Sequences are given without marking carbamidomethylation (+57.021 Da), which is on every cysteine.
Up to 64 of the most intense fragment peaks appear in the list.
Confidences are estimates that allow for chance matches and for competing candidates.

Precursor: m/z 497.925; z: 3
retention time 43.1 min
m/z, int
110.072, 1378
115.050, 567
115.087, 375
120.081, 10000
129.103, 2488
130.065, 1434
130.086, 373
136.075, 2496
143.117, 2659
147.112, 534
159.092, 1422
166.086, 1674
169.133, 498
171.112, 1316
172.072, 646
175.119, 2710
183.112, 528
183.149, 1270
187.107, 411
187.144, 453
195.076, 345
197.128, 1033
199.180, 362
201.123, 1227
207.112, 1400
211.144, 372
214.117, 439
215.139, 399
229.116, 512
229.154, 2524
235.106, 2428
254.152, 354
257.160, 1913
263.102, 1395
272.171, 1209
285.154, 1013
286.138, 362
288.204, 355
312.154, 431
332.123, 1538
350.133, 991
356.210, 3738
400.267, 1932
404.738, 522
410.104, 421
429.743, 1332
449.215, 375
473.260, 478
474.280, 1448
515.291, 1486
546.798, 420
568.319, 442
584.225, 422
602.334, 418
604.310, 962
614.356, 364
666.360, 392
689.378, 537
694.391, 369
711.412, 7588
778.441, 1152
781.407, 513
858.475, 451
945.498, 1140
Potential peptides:
#1 GGGLDFSFPVDKPR (confidence 0.99)
PTMs: none | Monoisotopic mass: 1490.7518 Da | Bonds covered: 12 of 13 | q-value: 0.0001
Labelled peaks:
120.081  imm F
711.412  y(6)
356.210  y(6)++
175.119  y(1)
143.117  int GL-CO
235.106  int FS
400.267  y(3)
257.160  a(4)
332.123  int DFS-H2O
515.291  y(4)
207.112  int FS-CO
263.102  int DF
429.743  y(7)++
171.112  int GL
201.123  int LD-CO
272.171  y(2)
945.498  y(8)
197.128  int PV
285.154  b(4)
350.133  int DFS
604.310  y(10)++
172.072  b(3)
115.050  b(2)
229.116  int LD
169.133  int PV-CO
473.260  y(8)++
858.475  y(7)
312.154  int PVD
546.798  y(9)++
694.391  y(6)-NH3
614.356  y(5)
286.138  int GLD

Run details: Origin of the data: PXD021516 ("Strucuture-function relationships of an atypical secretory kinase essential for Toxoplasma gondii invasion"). Material from Toxoplasma gondii GT1 was analysed. Peptides were produced with trypsin as the protease. The data come from Q Exactive Plus.